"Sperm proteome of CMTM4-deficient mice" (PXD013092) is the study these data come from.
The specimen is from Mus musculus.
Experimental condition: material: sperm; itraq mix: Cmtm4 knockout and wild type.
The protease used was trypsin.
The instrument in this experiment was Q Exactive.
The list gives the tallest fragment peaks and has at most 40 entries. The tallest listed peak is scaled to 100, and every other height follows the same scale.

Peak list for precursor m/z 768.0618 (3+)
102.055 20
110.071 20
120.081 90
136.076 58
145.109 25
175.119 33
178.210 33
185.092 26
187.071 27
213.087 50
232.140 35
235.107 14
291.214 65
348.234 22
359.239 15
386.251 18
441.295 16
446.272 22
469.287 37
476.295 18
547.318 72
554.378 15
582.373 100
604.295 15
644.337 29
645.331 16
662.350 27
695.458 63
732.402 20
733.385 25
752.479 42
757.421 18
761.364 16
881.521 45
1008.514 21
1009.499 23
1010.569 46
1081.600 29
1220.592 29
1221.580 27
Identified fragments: 175.12 y1, 232.14 y2, 446.27 y4, 547.32 y5, 662.35 y6, 733.39 y7, 1009.50 y9, 1221.58 y11, 469.29 b4, 582.37 b5, 695.46 b6, 752.48 b7, 881.52 b8, 1010.57 b9, 1081.60 b10, 644.34 y6-H2O, 441.30 a4, 554.38 a5, 185.09 int(PD-CO), 187.07 int(GE), 213.09 int(PD), 102.06 imm E, 120.08 imm F, 145.11 cleaved tag
Proposed sequence: (itraq4)-PGGLLLGEEAPDFEAN(deam)TTIGR
Confidence: good
Calculated monoisotopic mass: 2301.1610 Da; Precursor error: +1.1 ppm; Matched intensity: 70%; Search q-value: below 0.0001; Protein: Peroxiredoxin-6 (Prdx6b, Q8BG37); Location: 2-22; Precursor neutral mass: 2301.164 Da; Residues whose order the peaks leave open: P1-L4, P11-D12, F13-E14, T18-I19